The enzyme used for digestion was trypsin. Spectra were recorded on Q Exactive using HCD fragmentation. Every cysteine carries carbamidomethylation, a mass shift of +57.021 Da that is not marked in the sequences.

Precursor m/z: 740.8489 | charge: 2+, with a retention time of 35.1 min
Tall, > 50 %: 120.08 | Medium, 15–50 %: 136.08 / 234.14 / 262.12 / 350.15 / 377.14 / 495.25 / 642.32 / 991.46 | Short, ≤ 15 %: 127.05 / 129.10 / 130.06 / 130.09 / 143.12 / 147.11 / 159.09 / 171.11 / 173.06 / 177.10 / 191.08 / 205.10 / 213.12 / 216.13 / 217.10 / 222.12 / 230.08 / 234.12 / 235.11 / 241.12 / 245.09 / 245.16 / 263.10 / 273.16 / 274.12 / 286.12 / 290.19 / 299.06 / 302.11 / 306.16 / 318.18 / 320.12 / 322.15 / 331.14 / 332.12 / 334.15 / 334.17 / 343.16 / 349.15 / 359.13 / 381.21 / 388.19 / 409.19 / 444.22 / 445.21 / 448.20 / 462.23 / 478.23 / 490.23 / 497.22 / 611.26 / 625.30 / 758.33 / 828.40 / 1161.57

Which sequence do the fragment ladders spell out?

Neutral precursor mass: 1479.683 Da, from m/z 740.8489 at charge 2+.

The y series goes from the C-terminus, and its starting value is water plus a proton (19.018):
y1 147.11: +128.09 = K
y2 234.14: +87.03 = S
y3 381.21: +147.07 = F
y4 495.25: +114.04 = N
y5 642.32: +147.07 = F
y6 828.40: +186.08 = W
y7 991.46: +163.06 = Y
y9 1161.57: +170.11 = perhaps A + V, or G + L/I (order unknown)
Delta (MH+ - last y): 319.12 = unidentified residues

b ions read from the N-terminal end; the starting point is a proton (1.007):
b2 173.06: +172.05 = perhaps D + G (order unknown)
b3 320.12: +147.06 = F
b4 377.14: +57.02 = G
b5 490.23: +113.09 = L/I

What the steps support is <172.05>FGLYWFNFSK; they leave the rest open. I and L are not distinguished.

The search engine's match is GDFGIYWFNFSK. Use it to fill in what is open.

172.05 = GD (calculated 172.048)
Peptide mass: 1479.682 Da (calculated).

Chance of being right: 99%
Annotation: 120.08: Imm-F, 129.10: y1-H2O, 130.09: y1-NH3, 136.08: Imm-Y, 143.12: GI-CO internal, 147.11: y1, 159.09: Imm-W, 171.11: GI internal, 173.06: b2, 177.10: FG-CO internal, 205.10: FG internal, 216.13: y2-H2O, 217.10: FS-H2O internal, 234.12: FN-CO internal, 234.14: y2, 235.11: FS internal, 262.12: FN internal, 263.10: DF internal, 302.11: b3-H2O, 306.16: WF-CO internal, 318.18: FGI internal, 320.12: b3, 322.15: YW-CO internal, 334.15: WF internal, 334.17: GIY internal, 349.15: a4, 350.15: YW internal, 359.13: b4-H2O, 377.14: b4, 381.21: y3, 409.19: FNF internal, 448.20: WFN internal, 462.23: a5, 478.23: y4-NH3, 490.23: b5, 495.25: y4, 497.22: YWF internal, 611.26: YWFN internal, 625.30: y5-NH3, 642.32: y5, 828.40: y6, 991.46: y7, 1161.57: y9